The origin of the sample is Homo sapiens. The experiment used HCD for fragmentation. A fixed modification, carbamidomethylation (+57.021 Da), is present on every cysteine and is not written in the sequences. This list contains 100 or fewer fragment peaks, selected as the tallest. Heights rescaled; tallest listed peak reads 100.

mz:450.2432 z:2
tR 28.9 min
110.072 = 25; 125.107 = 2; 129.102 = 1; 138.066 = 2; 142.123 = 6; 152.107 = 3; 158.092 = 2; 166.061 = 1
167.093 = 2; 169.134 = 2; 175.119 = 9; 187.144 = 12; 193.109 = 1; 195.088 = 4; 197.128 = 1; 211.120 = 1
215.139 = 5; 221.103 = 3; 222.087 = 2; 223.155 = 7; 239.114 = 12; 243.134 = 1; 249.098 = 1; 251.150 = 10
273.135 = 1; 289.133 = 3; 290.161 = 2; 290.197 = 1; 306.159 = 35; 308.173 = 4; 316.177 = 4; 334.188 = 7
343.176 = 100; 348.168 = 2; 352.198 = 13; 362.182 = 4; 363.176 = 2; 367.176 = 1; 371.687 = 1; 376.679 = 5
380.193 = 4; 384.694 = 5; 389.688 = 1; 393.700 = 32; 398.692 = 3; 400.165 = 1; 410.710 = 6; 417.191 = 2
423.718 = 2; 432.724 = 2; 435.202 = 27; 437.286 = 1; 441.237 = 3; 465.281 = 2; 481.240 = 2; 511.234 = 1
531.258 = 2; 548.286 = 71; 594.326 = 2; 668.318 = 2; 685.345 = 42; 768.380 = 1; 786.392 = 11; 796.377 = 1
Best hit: LTHLEMR
Conf.: secure
PTMs: none
Molecular formula: C38H66N12O11S
Monoisotopic mass: 898.4695 Da
Mass error: +2.6 ppm
Matched intensity: 87%
Bond coverage: 6 of 6
Source protein: Metastasis-associated protein MTA2 (MTA2, O94776)
Species: Homo sapiens
Precursor neutral mass: 898.472 Da
Order not fixed by the main ion series: none
Annotated peaks: {"imm(H)": 110.07, "y1-NH3": 158.09, "y1": 175.12, "a2": 187.14, "b2-H2O": 197.13, "internal TH-CO": 211.12, "b2": 215.14, "internal TH-H2O": 221.10, "internal HL-CO": 223.16, "internal TH": 239.11, "internal LE": 243.13, "internal HL": 251.15, "y2-NH3": 289.13, "y2": 306.16, "b3-H2O": 334.19, "y5++": 343.18, "b3": 352.20, "internal HLE-H2O": 362.18, "internal HLE": 380.19, "y6-H2O++": 384.69, "y6++": 393.70, "y3-H2O": 417.19, "y3": 435.20, "a4": 437.29, "parent-H2O++": 441.24, "b4": 465.28, "internal THLE": 481.24, "internal HLEM": 511.23, "y4-NH3": 531.26, "y4": 548.29, "b5": 594.33, "y5-NH3": 668.32, "y5": 685.35, "y6-H2O": 768.38, "y6": 786.39}